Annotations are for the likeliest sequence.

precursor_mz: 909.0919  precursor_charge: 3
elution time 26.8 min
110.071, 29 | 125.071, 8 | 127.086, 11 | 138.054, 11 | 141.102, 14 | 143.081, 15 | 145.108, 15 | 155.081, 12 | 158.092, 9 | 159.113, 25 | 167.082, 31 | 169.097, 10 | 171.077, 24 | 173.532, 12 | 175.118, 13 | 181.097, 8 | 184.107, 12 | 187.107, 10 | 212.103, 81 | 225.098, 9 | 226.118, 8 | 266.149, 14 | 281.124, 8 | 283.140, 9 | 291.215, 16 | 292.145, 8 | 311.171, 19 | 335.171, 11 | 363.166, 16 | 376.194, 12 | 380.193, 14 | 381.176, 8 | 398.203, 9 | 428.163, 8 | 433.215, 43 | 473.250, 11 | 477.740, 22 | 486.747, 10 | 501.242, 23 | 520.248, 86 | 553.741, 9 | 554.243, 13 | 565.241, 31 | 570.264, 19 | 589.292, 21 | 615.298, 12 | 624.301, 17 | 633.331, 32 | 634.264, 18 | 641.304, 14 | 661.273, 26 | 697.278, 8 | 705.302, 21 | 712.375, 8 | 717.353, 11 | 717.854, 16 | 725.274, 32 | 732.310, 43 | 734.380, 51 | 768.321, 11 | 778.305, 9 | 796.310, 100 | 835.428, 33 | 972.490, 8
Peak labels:
175.118: y1
376.194: y4
433.215: y5
520.248: y6
633.331: y7
734.380: y8
835.428: y9
972.490: y10
486.747: y10^2+
624.301: y13^2+
717.353: y15^2+
292.145: b1
565.241: b4
725.274: b5
796.310: b6
158.092: y1-NH3
477.740: y10-H2O^2+
615.298: y13-H2O^2+
501.242: b4-CH4SO
661.273: b5-CH4SO
732.310: b6-CH4SO
778.305: b6-H2O
697.278: a5
141.102: internal-AP-CO
159.113: internal-VS-CO
169.097: internal-AP
184.107: internal-PN-CO
187.107: internal-VS
212.103: internal-PN
225.098: internal-SH
283.140: internal-APN
311.171: internal-PNV
398.203: internal-PNVS
110.071: immonium H
145.108: intact tag
717.854: y15^2+ iso1
ID: [iTRAQ4plex]-M[Oxidation]SGEC[Carbamidomethyl]APNVSVSVSTSHTTISGGGSR, near certain, 99%
PTMs: an iTRAQ 4-plex tag on the N-terminus, oxidation on M1 and carbamidomethylation on C5; Precursor error: -1.0 ppm; Intensity explained: 70%; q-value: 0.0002; Source protein: Keratin, type II cytoskeletal 1 (KRT1, P04264); Organism: Homo sapiens; Observed mass: 2724.254 Da; Residues the ladder does not order: S2-E4, P7-V11, S12-V13, S14-S16, G23-S25

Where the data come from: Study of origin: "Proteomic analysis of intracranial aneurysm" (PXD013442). The sample was sourced from Homo sapiens. Recorded for this sample: material: brain vessel tissue; groups in itraq mix: control and three intracranial aneurysm subgroups (pooled). Proteins were cut into peptides with trypsin. Acquisition details: instrument LTQ Orbitrap, fragmentation HCD.